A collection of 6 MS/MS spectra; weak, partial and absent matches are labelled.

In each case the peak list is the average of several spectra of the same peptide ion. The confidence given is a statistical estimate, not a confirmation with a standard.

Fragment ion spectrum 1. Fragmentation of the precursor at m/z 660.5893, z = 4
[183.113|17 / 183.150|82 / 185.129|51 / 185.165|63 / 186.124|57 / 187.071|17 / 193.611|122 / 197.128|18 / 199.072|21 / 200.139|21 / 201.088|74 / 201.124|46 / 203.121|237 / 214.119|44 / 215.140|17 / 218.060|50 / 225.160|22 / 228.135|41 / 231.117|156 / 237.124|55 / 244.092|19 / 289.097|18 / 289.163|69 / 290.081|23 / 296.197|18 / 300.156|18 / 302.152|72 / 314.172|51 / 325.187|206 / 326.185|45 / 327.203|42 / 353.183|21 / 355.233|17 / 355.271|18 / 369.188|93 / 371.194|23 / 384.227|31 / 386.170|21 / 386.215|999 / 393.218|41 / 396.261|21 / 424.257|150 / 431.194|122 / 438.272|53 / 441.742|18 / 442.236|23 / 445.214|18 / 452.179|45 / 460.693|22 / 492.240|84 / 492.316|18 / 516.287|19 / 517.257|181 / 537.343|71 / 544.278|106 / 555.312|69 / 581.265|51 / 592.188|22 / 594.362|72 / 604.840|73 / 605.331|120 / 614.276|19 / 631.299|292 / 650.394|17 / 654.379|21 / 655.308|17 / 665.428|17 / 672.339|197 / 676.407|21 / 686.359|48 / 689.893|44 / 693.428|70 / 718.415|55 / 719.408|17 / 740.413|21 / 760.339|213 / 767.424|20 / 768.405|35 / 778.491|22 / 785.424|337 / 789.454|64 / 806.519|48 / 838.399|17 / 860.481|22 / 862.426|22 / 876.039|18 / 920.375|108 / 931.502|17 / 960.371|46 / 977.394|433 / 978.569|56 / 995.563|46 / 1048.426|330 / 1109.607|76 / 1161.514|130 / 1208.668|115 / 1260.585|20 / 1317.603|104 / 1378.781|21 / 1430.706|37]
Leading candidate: MVAELQLPIN(+0.98)VIGVLAGC(+57.02)ENMPGGR
Certainty: 99%
Order not fixed by the main ion series: M1-V2, P8-I9, N10-V11, G23-R25
Peaks accounted for: internal LA = 185.129 | y4^2 = 193.611 | internal AE = 201.088 | a2 = 203.121 | internal GC(+57.02) = 218.060 | b2 = 231.117 | internal EN = 244.092 | internal AGC(+57.02) = 289.097 | y3 = 289.163 | internal C(+57.02)E = 290.081 | internal VAE = 300.156 | b3 = 302.152 | internal AEL = 314.172 | internal ELQ-18 = 353.183 | internal LQL = 355.233 | y4-17 = 369.188 | internal ELQ = 371.194 | y4 = 386.215 | b4 = 431.194 | internal AELQ = 442.236 | y8-17^2 = 452.179 | y8^2 = 460.693 | a5 = 516.287 | y5 = 517.257 | b5 = 544.278 | y11^2 = 581.265 | y6-17 = 614.276 | y6 = 631.299 | b6-17 = 655.308 | b6 = 672.339 | y7 = 760.339 | b7-17 = 768.405 | b7 = 785.424 | y8 = 920.375 | y9-17 = 960.371 | y9 = 977.394 | b9 = 995.563 | y10 = 1048.426 | y11 = 1161.514 | y12 = 1260.585 | y13 = 1317.603 | y14 = 1430.706

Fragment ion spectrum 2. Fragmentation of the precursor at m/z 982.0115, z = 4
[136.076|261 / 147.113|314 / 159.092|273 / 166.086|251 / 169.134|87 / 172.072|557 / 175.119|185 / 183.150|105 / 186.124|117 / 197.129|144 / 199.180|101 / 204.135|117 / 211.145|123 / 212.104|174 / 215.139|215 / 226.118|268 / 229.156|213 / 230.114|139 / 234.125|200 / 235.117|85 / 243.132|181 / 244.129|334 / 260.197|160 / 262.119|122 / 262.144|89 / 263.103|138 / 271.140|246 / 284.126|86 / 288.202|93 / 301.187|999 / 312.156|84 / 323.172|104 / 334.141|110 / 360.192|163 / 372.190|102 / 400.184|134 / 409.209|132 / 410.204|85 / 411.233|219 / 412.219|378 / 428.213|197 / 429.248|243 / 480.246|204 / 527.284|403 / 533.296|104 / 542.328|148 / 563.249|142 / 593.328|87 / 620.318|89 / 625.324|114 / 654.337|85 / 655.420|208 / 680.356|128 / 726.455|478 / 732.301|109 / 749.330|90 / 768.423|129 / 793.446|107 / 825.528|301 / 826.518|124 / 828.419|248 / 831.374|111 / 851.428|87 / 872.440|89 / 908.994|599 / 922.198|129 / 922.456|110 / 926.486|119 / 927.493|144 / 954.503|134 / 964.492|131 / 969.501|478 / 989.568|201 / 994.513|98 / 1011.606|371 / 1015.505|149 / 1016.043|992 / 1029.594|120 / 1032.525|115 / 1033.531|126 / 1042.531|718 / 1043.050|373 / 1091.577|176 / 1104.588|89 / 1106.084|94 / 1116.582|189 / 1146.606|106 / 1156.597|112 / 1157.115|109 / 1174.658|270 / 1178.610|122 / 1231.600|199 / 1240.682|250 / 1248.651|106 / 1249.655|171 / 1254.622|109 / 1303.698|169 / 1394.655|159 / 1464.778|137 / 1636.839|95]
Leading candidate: NFLHTTHLLSPNTHTTNILLDRYDISNIFSGEIK
Certainty: 90%
Order not fixed by the main ion series: N1-F2, L3-H7, L9-H14, T16-I25, S26-N27, S30-E32
Peaks accounted for: imm. Y = 136.076 | y1 = 147.113 | y3-18^2 = 186.124 | a2 = 234.125 | y2 = 260.197 | b2 = 262.119 | y4-17 = 429.248 | y5 = 533.296 | y6 = 680.356 | y7 = 793.446 | b7 = 851.428 | b8 = 964.492 | y9 = 994.513 | y19^2 = 1106.084 | b10-18 = 1146.606 | y20^2 = 1156.597 | y20^2 isotope = 1157.115

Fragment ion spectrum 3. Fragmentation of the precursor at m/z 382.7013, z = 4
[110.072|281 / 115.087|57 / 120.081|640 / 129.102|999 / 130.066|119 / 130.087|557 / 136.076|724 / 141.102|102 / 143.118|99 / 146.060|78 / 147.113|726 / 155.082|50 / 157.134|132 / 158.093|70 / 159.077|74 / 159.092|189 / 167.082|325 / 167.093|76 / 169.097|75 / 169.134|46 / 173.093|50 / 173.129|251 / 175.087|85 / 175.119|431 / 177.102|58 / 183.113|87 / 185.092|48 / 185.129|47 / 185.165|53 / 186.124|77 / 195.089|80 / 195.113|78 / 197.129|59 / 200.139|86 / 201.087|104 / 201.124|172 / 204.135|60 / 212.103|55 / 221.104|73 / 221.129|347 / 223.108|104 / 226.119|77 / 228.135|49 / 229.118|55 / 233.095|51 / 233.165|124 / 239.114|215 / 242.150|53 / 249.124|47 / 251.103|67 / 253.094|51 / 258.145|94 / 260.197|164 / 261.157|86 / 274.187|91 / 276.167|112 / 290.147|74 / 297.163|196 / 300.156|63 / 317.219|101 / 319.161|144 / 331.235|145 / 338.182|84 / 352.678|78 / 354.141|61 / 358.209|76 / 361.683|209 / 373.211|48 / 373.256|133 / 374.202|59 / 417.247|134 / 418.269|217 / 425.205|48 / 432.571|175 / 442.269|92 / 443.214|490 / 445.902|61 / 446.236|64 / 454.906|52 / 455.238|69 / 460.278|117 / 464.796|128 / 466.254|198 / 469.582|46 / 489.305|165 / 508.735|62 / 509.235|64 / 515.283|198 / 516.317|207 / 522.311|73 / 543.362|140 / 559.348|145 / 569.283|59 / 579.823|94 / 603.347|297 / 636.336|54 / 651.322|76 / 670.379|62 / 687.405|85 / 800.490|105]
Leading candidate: MTHDN(+0.98)KLQVEAIK
Certainty: 99%
Order not fixed by the main ion series: none
Peaks accounted for: imm. H = 110.072 | y1-18 = 129.102 | y1-17 = 130.087 | y1 = 147.113 | b2 = 233.095 | y2 = 260.197 | internal VEA = 300.156 | y3 = 331.235 | internal THD = 354.141 | y11^3 = 432.571 | y4-18 = 442.269 | y4 = 460.278 | y8^2 = 464.796 | y12^3 = 466.254 | y9^2 = 522.311 | y5 = 559.348 | y10^2 = 579.823 | y6-17 = 670.379 | y6 = 687.405 | y7 = 800.490

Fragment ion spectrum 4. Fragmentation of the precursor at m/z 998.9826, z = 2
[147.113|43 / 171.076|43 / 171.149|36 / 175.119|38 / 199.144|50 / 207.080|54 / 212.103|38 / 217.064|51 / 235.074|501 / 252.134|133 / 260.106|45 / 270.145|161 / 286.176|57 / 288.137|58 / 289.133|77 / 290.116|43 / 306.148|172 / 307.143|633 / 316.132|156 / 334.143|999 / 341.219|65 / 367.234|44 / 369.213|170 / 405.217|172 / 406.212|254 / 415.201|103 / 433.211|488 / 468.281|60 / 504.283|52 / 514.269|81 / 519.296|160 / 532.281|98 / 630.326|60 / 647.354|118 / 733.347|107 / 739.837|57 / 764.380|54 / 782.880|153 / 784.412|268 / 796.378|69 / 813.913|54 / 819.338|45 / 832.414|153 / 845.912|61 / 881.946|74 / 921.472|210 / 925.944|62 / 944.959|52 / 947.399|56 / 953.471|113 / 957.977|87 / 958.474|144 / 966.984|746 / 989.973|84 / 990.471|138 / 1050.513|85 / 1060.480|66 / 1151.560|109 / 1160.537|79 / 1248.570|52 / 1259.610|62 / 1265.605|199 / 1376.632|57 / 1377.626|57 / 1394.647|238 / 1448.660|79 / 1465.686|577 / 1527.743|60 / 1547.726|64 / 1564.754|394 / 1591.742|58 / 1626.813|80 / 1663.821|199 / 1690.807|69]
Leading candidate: M(+15.99)SVVVAENTEHHQLVC(+57.02)K
Certainty: 99%
Order not fixed by the main ion series: M1-S2
Peaks accounted for: y1 = 147.113 | b2-64 = 171.076 | internal VV-28 = 171.149 | internal VV = 199.144 | a2 = 207.080 | b2-18 = 217.064 | b2 = 235.074 | internal VC(+57.02) = 260.106 | b3-64 = 270.145 | internal SVV = 286.176 | y2-18 = 289.133 | y2-17 = 290.116 | a3 = 306.148 | y2 = 307.143 | b3-18 = 316.132 | b3 = 334.143 | internal QLV = 341.219 | b4-64 = 369.213 | a4 = 405.217 | y3 = 406.212 | b4-18 = 415.201 | b4 = 433.211 | b5-64 = 468.281 | a5 = 504.283 | b5-18 = 514.269 | y4 = 519.296 | b5 = 532.281 | y5-17 = 630.326 | y5 = 647.354 | y12^2 = 733.347 | b13^2 = 739.837 | y13^2 = 782.880 | y6 = 784.412 | b14^2 = 796.378 | y14^2 = 832.414 | b15^2 = 845.912 | y15^2 = 881.946 | y7 = 921.472 | prec-64^2 = 966.984 | prec-18^2 = 989.973 | prec-17^2 = 990.471 | y8 = 1050.513 | y9 = 1151.560 | y10-17 = 1248.570 | y10 = 1265.605 | y11-18 = 1376.632 | y11-17 = 1377.626 | y11 = 1394.647 | y12-17 = 1448.660 | y12 = 1465.686 | b14-64 = 1527.743 | y13-17 = 1547.726 | y13 = 1564.754 | b14 = 1591.742 | b15-64 = 1626.813 | y14 = 1663.821 | b15 = 1690.807

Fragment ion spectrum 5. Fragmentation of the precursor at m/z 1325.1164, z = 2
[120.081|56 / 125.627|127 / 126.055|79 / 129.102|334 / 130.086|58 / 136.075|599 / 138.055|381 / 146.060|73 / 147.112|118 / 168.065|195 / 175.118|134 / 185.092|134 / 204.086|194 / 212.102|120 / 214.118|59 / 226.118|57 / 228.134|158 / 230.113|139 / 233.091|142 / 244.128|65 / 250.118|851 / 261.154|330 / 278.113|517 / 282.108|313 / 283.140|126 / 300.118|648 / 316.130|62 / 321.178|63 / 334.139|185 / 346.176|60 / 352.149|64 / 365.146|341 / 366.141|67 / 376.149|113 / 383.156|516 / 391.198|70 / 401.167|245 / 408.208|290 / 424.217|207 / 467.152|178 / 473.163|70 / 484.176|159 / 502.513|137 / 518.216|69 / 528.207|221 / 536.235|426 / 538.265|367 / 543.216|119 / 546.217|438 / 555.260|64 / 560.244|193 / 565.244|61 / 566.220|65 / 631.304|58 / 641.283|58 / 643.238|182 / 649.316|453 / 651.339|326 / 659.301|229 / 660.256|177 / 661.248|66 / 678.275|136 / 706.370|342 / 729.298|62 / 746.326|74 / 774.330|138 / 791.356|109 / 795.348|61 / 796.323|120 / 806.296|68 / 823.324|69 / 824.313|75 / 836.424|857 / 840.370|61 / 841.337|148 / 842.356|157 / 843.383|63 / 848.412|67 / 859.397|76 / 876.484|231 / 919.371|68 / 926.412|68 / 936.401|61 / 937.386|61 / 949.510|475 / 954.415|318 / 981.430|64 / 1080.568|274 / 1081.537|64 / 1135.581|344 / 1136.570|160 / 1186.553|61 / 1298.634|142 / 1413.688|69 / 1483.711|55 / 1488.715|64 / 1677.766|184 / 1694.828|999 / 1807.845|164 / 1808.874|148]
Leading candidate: NYPDSTYLPN(+0.98)ANYWLGQLNYNK
Certainty: 55%
Other contenders: NYPDSTYLPNAN(+0.98)YWLGQLNYNK (confidence 40%)
The doubt is over which residue is modified.
Peaks accounted for for the leading candidate: y1-18 = 129.102 | y1-17 = 130.086 | imm. Y = 136.075 | y1 = 147.112 | y2-17 = 244.128 | a2 = 250.118 | y2 = 261.154 | b2 = 278.113 | internal PDS-18 = 282.108 | internal PDS = 300.118 | internal STY-18 = 334.139 | internal STY = 352.149 | internal YPD = 376.149 | internal LNY = 391.198 | internal PDST = 401.167 | y3 = 424.217 | b4-17 = 473.163 | y4 = 538.265 | y5 = 651.339 | b6-18 = 660.256 | b6-17 = 661.248 | b6 = 678.275 | y13-17^2 = 791.356 | b7-18 = 823.324 | b7-17 = 824.313 | y7 = 836.424 | b7 = 841.337 | y14^2 = 848.412 | a8 = 926.412 | b8-18 = 936.401 | b8-17 = 937.386 | y8 = 949.510 | b8 = 954.415 | y9 = 1135.581 | y9 isotope = 1136.570 | y20^2 = 1186.553 | y10 = 1298.634 | y12 = 1483.711 | y15 = 1808.874

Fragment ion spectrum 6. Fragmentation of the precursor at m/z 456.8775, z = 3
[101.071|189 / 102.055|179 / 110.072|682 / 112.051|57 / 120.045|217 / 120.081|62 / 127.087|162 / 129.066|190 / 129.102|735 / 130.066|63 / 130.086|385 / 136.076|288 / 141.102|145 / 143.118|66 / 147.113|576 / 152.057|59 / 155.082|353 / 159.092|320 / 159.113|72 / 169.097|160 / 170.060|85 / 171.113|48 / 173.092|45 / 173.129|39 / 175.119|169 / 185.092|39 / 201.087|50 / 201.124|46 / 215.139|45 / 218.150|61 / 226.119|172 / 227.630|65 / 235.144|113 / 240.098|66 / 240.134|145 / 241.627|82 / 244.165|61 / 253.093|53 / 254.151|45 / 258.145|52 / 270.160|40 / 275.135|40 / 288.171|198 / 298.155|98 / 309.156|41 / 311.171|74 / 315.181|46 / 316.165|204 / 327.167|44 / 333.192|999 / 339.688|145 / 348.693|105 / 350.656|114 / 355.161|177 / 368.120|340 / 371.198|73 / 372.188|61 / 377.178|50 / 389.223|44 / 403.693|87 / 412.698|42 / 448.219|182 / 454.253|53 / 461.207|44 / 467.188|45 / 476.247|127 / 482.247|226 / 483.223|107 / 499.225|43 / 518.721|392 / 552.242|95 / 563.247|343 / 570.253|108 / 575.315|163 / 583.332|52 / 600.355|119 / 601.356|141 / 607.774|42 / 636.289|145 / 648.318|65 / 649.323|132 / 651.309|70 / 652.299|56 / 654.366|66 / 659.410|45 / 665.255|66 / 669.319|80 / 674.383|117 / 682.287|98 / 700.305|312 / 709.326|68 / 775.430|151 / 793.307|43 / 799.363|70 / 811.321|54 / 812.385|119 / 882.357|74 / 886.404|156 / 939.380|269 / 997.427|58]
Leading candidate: PGAEQSVHN(+0.98)DWK
Certainty: 99%
Order not fixed by the main ion series: none
Peaks accounted for: imm. Q = 101.071 | imm. E = 102.055 | imm. H = 110.072 | a2 = 127.087 | internal GA = 129.066 | y1-18 = 129.102 | y1-17 = 130.086 | y1 = 147.113 | b2 = 155.082 | imm. W = 159.092 | internal AE-28 = 173.092 | internal AE = 201.087 | b3 = 226.119 | internal HN(+0.98) = 253.093 | y2-18 = 315.181 | y2-17 = 316.165 | a4 = 327.167 | y2 = 333.192 | y5^2 = 350.656 | b4 = 355.161 | internal HN(+0.98)D = 368.120 | b8^2 = 403.693 | y3 = 448.219 | b9^2 = 461.207 | internal VHN(+0.98)D = 467.188 | b5 = 483.223 | y8-17^2 = 499.225 | b10^2 = 518.721 | b6-18 = 552.242 | y4 = 563.247 | b6 = 570.253 | y10^2 = 607.774 | y11^2 = 636.289 | b7-18 = 651.309 | b7-17 = 652.299 | b7 = 669.319 | y5 = 700.305 | y7 = 886.404

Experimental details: The sample under study is from Escherichia coli. The fragmentation method was HCD.